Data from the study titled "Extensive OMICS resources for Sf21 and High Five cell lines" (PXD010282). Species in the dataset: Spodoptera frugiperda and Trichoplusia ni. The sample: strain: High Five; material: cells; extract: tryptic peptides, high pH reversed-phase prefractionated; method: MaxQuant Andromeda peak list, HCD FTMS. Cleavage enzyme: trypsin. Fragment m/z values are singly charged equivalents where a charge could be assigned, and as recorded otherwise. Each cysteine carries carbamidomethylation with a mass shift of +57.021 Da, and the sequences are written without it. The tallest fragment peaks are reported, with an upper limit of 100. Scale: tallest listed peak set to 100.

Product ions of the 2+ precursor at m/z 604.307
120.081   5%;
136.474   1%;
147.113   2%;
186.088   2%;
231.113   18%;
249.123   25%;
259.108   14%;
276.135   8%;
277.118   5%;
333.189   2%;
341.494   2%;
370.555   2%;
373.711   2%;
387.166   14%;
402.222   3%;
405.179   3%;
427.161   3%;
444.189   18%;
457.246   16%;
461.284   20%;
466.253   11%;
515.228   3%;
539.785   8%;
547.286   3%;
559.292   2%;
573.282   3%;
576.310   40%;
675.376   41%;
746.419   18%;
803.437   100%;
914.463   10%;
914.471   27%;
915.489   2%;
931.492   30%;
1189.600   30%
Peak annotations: 120.08 -> imm(F) | 147.11 -> y1 | 186.09 -> int. QG | 249.12 -> a2 | 259.11 -> b2-H2O | 276.14 -> int. FQ | 277.12 -> b2 | 373.71 -> y7++ | 387.17 -> b3-H2O | 402.22 -> y8++ | 405.18 -> b3 | 444.19 -> b4-H2O | 457.25 -> y9-H2O++ | 461.28 -> y4 | 466.25 -> y9++ | 515.23 -> b5-H2O | 539.79 -> y10++ | 576.31 -> y5 | 675.38 -> y6 | 746.42 -> y7 | 803.44 -> y8 | 914.47 -> y9-NH3 | 931.49 -> y9
Candidate: EFQGAVDSARK (prob. 0.99)
PTMs: none | Formula: C51H82N16O18 | Calculated mass: 1206.5993 Da | Cleavages seen: 8 of 10 | Precursor neutral mass: 1206.599 Da | Residues the ladder does not order: S8-R10